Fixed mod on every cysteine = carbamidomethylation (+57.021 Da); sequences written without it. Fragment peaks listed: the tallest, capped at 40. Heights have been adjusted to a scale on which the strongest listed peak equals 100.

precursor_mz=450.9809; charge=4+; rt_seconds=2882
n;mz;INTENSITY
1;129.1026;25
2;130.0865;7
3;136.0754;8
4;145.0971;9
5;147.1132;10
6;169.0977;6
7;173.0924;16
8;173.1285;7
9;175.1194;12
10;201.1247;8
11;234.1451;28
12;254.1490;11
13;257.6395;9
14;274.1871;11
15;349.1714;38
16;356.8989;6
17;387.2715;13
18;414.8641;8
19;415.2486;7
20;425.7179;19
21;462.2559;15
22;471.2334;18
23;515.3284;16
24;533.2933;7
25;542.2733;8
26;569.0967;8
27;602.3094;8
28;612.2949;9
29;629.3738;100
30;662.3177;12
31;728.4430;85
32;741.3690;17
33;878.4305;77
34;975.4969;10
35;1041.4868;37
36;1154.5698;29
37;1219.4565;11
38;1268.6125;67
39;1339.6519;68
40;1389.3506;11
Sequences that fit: {"ARNEAQAHYLNAIDSK": "99%"}
Bond coverage: 11 of 15 | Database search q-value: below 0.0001
Identified fragments: 878.4305: b8 | 1339.6519: b12 | 1268.6125: b11 | 349.1714: y3 | 1041.4868: b9 | 1154.5698: b10 | 234.1451: y2 | 129.1026: y1-18 | 471.2334: b4 | 741.3690: b7 | 462.2559: y4 | 147.1132: y1 | 136.0754: Y immonium | 542.2733: b5 | 533.2933: y5 | 130.0865: y1-17

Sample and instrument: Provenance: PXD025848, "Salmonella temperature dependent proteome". Organism: Salmonella enterica subsp. enterica serovar Typhimurium str. 14028S. Recorded for this sample: strain: 14028s (NCTC 12023); genotype: wild type; material: whole cell lysate; treatment: growth temperature 20 °C; medium: LB medium. Digestion was done with trypsin. The mass spectrometer was Q Exactive.